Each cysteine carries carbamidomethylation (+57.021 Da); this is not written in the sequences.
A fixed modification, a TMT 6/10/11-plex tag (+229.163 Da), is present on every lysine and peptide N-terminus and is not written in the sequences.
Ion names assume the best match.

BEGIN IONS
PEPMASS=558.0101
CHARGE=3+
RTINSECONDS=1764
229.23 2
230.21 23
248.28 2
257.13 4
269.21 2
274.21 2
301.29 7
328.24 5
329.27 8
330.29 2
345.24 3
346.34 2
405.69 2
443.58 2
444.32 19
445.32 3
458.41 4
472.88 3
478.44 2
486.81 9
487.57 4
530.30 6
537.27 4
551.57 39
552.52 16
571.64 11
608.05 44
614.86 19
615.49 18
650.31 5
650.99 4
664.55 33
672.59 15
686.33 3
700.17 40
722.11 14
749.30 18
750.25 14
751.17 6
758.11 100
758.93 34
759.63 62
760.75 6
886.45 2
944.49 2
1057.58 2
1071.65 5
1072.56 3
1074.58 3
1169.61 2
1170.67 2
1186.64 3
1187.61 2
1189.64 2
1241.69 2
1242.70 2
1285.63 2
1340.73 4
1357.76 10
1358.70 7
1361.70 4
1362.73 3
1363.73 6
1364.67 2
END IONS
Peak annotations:
274.21,y2 +VR
345.24,y3 +A
458.41,y4 +I
571.64,y5 +L
614.86,y9++
672.59,y10++ +D
329.27,b1 +V
444.32,b2 +D
486.81,b5++ +NGK
551.57,b6++ +E
608.05,b7++ +L
664.55,b8++ +I
700.17,b9++ +A
749.30,b10++ +V
257.13,y2-NH3
328.24,y3-NH3
301.29,a1
530.30,a3
445.32,b2 M+1
Match: VDNGKELIAVR
Match probability: 99%
Molecular formula: C68[13C]8H132N18[15N]2O21 | Explained intensity: 42% | Cleavages seen: 8 of 10 | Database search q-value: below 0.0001 | Source protein: Fatty acid-binding protein, intestinal (Fabp2, P55050) | Position in protein: 97-107 | Protein's organism: Mus musculus | Observed mass: 1671.008 Da

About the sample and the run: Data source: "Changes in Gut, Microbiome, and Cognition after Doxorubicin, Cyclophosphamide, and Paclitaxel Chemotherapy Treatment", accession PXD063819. This one is from Mus musculus. Mice were treated with chemotherapy (doxorubicin, cyclophosphamide and paclitaxel) to relate intestinal inflammation, gut microbiome changes and cognitive changes. Proteins were quantified in one TMT multiplex combining treated and control samples, split into basic-pH super-fractions. Protein digestion was performed with trypsin. Measured on Orbitrap Eclipse. Fragments were measured at unit resolution, so match them within 0.5 m/z.